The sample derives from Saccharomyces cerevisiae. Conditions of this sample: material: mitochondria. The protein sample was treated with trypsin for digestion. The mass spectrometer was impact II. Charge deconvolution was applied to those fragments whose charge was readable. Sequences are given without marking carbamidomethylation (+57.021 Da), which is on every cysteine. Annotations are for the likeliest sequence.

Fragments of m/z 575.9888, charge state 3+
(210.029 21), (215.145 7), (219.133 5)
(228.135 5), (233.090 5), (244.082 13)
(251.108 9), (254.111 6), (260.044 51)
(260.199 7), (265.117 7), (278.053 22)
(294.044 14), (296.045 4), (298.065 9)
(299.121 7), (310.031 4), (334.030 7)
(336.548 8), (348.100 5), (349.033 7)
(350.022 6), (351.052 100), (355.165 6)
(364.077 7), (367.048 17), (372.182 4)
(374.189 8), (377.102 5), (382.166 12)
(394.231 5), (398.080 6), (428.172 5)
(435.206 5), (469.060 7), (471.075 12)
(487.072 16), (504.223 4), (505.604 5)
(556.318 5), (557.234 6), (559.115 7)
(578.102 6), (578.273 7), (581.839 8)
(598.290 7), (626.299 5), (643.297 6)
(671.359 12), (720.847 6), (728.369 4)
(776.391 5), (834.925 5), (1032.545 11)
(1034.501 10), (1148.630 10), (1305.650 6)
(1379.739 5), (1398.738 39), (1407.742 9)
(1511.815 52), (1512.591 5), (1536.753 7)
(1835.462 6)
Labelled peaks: y2 at 260.199, y11^2+ at 671.359, y12 at 1398.738, y13 at 1511.815, y9-18^2+ at 556.318
Rank 1: TIIGPDEPEKCLILK
Estimated confidence: 0.90
Modified residues: only the fixed ones
Molecular formula: C77H132N18O24S
Matched intensity: 16%
Bond coverage: 4 of 14
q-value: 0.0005
Protein match: Protein SOV1, mitochondrial (SOV1, Q04748)
Position in protein: 42-56
Stretches of unproven order: T1-I2, P5-I13, L14-K15